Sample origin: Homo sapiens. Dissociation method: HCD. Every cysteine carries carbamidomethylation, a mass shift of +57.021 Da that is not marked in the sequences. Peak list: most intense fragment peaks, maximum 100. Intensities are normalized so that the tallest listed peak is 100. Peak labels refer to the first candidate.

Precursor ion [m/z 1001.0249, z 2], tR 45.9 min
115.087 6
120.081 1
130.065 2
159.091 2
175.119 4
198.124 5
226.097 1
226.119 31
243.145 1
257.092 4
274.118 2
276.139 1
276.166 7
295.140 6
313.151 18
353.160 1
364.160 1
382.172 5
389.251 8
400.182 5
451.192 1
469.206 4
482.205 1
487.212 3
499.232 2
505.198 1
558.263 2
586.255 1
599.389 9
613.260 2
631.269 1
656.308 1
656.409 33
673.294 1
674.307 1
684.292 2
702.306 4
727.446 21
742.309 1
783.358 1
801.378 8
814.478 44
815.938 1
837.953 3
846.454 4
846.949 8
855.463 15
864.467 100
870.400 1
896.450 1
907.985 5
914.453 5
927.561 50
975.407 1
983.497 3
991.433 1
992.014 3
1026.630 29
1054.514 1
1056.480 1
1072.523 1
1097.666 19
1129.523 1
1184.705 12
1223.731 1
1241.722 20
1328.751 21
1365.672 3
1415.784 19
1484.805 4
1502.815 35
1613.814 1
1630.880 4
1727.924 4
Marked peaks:
175.119 → y1 +R
276.166 → y2 +T
389.251 → y3 +I
599.389 → y5 +PI
656.409 → y6 +G
727.446 → y7 +A
814.478 → y8 +S
927.561 → y9 +L
1026.630 → y10 +V
1097.666 → y11 +A
1184.705 → y12 +S
1241.722 → y13 +G
1328.751 → y14 +S
1415.784 → y15 +S
1502.815 → y16 +S
1630.880 → y17 +Q
815.938 → y17^2
1727.924 → y18 +P
864.467 → y18^2
907.985 → y19^2 +S
274.118 → b2 +WS
499.232 → b4 +PQ
673.294 → b6 +SS
975.407 → b10
1484.805 → y16-H2O
855.463 → y18-H2O^2
353.160 → b3-H2O
482.205 → b4-NH3
742.309 → b7-H2O
1056.480 → b11-H2O
992.014 → precursor-H2O^2
198.124 → int PQ-CO
226.119 → int PQ
295.140 → int SPQ-H2O
313.151 → int SPQ
400.182 → int SPQS
487.212 → int PQSSS
159.091 → imm(W)
Best match: WSPQSSSGSAVLSAGPIITR
Conf.: 99%
Next best: none found
Mods: none
Molecular formula: C87H141N25O29
Calculated mass: 2000.0327 Da
Error: +1.3 ppm
Intensity explained: 86%
Cleavages seen: 18 of 19
Protein match: Zona pellucida-like domain-containing protein 1 (ZPLD1, Q8TCW7)
Position in protein: 327-346
Precursor neutral mass: 2000.035 Da